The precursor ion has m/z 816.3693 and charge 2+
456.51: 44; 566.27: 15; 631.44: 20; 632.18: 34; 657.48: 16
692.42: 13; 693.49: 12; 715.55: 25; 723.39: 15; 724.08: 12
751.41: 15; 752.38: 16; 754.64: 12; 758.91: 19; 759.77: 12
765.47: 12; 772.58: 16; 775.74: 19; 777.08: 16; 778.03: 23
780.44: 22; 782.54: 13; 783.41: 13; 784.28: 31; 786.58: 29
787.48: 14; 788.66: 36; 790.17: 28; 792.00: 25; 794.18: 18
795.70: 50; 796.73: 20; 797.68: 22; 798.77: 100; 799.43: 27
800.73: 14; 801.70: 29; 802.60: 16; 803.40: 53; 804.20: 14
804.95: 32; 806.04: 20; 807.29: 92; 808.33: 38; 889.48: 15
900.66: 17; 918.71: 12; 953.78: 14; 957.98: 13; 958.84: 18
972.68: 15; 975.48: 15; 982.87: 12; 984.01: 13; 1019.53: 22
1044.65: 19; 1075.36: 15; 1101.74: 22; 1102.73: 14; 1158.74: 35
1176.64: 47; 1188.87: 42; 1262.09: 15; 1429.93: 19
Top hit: DASGISGSGQDSNPRPS
Chance of being right: 0.99
Formula: C63H102N22O29
Cleavages seen: 7 of 16
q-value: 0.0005
Protein match: Phytanoyl-CoA dioxygenase (SELMODRAFT_440351, D8RB69)
Organism: Selaginella moellendorffii
Observed mass: 1630.724 Da
Order taken from the database: D1-I5, G7-G9, S12-N13, P14-R15, P16-S17
Annotated peaks: 456.51 [y4], 772.58 [y7], 900.66 [y8], 1101.74 [y11], 1188.87 [y12], 975.48 [b11], 1176.64 [b13], 1429.93 [b15], 754.64 [y7-18], 1158.74 [b13-18], 657.48 [y6 or b8-18], 1044.65 [y10 or b12-18], 807.29 [prec-18^2+], 1102.73 [y11 M+1]

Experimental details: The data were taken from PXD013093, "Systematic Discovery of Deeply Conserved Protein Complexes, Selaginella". Source species: Selaginella moellendorffii. Sample details: run type: fraction series; material: green tissue; extract: native protein extract, size exclusion chromatography; fraction: SEC fraction 23. The enzyme used for digestion was trypsin. Acquisition instrument: Orbitrap Fusion Lumos. Fragment masses are of low resolution, good to about 0.5 m/z.